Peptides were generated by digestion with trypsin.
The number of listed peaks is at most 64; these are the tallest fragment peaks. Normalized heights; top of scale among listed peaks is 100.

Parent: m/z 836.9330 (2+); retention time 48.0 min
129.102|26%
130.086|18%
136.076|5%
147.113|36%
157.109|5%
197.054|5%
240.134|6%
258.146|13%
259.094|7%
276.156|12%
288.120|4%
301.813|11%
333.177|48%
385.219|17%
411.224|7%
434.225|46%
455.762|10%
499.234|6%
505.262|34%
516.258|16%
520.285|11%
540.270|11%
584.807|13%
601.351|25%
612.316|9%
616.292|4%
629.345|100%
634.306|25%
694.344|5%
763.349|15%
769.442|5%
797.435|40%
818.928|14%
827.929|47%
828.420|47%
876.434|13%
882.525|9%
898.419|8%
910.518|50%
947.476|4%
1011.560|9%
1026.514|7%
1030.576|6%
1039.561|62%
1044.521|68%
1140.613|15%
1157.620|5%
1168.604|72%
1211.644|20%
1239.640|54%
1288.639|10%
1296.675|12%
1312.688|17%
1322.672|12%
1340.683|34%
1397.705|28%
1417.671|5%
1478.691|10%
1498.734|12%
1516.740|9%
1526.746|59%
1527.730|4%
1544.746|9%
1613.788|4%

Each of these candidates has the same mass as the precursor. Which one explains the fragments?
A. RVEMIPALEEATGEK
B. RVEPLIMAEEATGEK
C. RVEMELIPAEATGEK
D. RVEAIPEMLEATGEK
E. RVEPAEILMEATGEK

Candidate A, RVEMIPALEEATGEK. Ion types: b and y; matched: 26 for A, 21 for B, 20 for C, 18 for D and 18 for E.

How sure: confident
Identified fragments:
- y1-H2O, 129.102
- y1-NH3, 130.086
- y1, 147.113
- y2-H2O, 258.146
- int. EE, 259.094
- y2, 276.156
- int. TGE, 288.120
- y3, 333.177
- b3, 385.219
- int. PALE, 411.224
- y4, 434.225
- b8²⁺, 455.762
- b4-NH3, 499.234
- y5, 505.262
- b4, 516.258
- b9²⁺, 520.285
- int. PALEE, 540.270
- b10²⁺, 584.807
- a5, 601.351
- b5-NH3, 612.316
- y6-H2O, 616.292
- b5, 629.345
- y6, 634.306
- y7, 763.349
- a7, 769.442
- b7, 797.435
- precursor-H2O²⁺, 827.929
- precursor-NH3²⁺, 828.420
- y8, 876.434
- a8, 882.525
- b8, 910.518
- y9, 947.476
- a9, 1011.560
- y10-H2O, 1026.514
- b9, 1039.561
- y10, 1044.521
- a10, 1140.613
- b10, 1168.604
- a11, 1211.644
- b11, 1239.640
- y12, 1288.639
- a12, 1312.688
- b12-H2O, 1322.672
- b12, 1340.683
- b13, 1397.705
- y14-H2O, 1498.734
- y14, 1516.740
- b14, 1526.746